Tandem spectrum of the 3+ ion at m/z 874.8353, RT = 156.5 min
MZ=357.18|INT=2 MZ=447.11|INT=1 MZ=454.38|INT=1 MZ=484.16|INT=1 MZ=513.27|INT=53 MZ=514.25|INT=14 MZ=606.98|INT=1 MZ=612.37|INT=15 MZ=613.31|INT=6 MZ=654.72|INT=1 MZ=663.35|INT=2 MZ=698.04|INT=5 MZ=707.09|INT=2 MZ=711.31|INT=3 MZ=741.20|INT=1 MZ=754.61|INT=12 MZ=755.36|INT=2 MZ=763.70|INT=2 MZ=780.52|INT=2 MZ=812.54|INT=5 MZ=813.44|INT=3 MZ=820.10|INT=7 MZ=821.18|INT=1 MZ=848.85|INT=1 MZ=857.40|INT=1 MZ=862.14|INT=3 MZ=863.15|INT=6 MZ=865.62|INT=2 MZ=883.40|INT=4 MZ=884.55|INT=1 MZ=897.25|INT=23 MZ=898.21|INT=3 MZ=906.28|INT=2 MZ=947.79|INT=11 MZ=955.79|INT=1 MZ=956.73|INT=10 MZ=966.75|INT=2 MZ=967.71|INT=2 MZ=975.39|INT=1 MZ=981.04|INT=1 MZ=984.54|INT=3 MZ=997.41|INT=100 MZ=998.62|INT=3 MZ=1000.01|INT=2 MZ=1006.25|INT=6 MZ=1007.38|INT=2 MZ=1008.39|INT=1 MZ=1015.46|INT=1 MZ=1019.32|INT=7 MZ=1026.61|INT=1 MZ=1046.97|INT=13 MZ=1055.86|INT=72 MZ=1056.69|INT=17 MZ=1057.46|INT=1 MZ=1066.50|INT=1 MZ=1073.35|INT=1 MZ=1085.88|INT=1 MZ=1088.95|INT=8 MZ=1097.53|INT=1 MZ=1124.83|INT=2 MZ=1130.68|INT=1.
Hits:
- [+229.1629]-IPINISETDLSLLTATVVPPSGR: 0.90
Monoisotopic mass: 2621.4843 Da
Mass error: -0.1 ppm
Matched intensity: 75%
Cleavages seen: 6 of 22
Taxon: Homo sapiens
Order not shown by the fragments: I1-L13, P19-R23
Marked peaks: b17-H2O^2 (997.41) | b18^2 (1055.86) | y5 (513.27) | b15-H2O^2 (897.25) | y6 (612.37) | y5 isotope (514.25) | b12-H2O^2 or y15-H2O^2 (754.61) | b16-H2O^2 (947.79) | b16^2 (956.73) | b13^2 (820.10) | b17^2 (1006.25) | y6 isotope (613.31) | y8 (812.54) | y9 (883.40) | y10 (984.54) | y7 (711.31) | y8 isotope (813.44) | y9-H2O (865.62) | y9 isotope (884.55)

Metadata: The sample was sourced from Homo sapiens. Enzymatic digestion was performed using trypsin. Recorded with CID fragmentation (instrument: Orbitrap Fusion Lumos). MS2 resolution: low (0.5 m/z tolerance).